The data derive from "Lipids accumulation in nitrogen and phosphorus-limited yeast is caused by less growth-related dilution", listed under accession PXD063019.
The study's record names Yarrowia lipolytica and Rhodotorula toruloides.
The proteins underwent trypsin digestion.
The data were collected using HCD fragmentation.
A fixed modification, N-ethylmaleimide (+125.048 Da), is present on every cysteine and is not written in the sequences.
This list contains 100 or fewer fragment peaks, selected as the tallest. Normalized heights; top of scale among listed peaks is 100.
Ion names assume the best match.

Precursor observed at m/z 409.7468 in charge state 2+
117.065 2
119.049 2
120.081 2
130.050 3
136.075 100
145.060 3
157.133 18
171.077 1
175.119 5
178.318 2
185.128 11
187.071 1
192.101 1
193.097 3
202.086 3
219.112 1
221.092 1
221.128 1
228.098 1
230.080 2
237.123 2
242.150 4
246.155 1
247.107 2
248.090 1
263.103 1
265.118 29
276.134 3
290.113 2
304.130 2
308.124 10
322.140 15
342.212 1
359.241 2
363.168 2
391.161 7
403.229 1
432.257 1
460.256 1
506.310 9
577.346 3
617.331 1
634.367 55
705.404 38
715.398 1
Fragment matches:
y1 +R: 175.119
y2 +A: 246.155
y3 +L: 359.241
y4 +F: 506.310
y5 +A: 577.346
y6 +G: 634.367
y7 +A: 705.404
b2 +IA: 185.128
b3 +G: 242.150
b5 +AF: 460.256
y3-NH3: 342.212
a2: 157.133
a5: 432.257
internal-AF: 219.112
internal-GAF: 276.134
F immonium: 120.081
Hits:
1. IAGAFLAR 0.99
Molecular formula: C38H63N11O9
Monoisotopic mass: 817.4810 Da
Explained intensity: 43%
Cleavages seen: 7 of 7
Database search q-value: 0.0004
Neutral mass: 817.479 Da
Stretches of unproven order: none